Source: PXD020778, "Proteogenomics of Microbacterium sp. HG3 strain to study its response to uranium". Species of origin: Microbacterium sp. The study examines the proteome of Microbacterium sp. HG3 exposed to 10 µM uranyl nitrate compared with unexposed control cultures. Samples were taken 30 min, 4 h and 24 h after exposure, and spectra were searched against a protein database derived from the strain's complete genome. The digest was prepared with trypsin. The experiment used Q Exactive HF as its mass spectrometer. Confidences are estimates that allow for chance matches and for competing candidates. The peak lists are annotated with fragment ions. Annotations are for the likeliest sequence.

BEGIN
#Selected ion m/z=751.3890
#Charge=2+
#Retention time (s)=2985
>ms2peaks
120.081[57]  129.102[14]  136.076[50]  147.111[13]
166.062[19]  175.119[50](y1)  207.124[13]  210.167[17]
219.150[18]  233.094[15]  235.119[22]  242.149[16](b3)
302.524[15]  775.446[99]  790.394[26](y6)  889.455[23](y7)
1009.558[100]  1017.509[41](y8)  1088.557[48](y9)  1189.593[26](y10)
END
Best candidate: AGLATAQVNQELMR [leaning]; AGIATAQVNQELMR [doubtful]
I/L variants: identical fragment masses.